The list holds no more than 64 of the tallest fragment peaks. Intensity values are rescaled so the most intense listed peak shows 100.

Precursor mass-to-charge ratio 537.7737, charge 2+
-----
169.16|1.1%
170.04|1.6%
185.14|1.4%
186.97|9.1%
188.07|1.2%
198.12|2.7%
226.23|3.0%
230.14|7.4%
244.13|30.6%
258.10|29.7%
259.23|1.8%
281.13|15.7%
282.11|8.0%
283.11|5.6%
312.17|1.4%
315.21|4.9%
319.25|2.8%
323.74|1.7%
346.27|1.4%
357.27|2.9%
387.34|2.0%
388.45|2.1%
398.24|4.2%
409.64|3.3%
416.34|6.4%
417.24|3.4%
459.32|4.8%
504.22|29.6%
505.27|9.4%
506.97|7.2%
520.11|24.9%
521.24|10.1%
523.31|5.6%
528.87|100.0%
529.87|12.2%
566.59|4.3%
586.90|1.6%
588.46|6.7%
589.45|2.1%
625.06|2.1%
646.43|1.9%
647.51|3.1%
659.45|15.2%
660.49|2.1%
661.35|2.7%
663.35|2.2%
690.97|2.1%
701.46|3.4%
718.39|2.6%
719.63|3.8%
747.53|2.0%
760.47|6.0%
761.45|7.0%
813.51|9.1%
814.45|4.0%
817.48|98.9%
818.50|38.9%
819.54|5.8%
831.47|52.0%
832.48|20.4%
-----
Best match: AWGTAC[+57.0215]AIPK, probability 99%
Modifications: carbamidomethylation on C6
Elemental formula: C48H75N13O13S
Explained intensity: 69%
Bond coverage: 7 of 9
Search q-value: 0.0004
Marked peaks: 226.23 is y2-H2O; 230.14 is a2; 244.13 is y2; 258.10 is b2; 315.21 is b3; 357.27 is y3; 398.24 is b4-H2O; 416.34 is b4; 459.32 is a5; 528.87 is precursor-H2O²⁺; 588.46 is y5; 589.45 is y5 isotope; 647.51 is b6; 659.45 is y6; 660.49 is y6 isotope; 718.39 is b7; 760.47 is y7; 813.51 is b8-H2O; 814.45 is b8-H2O isotope; 817.48 is y8; 818.50 is y8 isotope; 831.47 is b8; 832.48 is b8 isotope

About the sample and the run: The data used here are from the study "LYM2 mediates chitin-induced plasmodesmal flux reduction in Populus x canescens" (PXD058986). The sample material stems from Populus tremula x Populus alba. Leaf extract chitin magnetic-bead pull-down, SDS-PAGE, excised gel region in-gel trypsin digest, C18 stage tip; nanoLC on Acclaim PepMap RSLC, Orbitrap Velos Pro, data-dependent top15 CID in ion trap (MaxQuant peak lists). Recorded for this sample: strain: INRA 717-1B4; material: leaf; extract: chitin bead affinity pull-down, SDS-PAGE gel slice in-gel tryptic digest. Digestion: trypsin. For these measurements the instrument was LTQ Orbitrap Velos. Fragment tolerance: 0.5 m/z.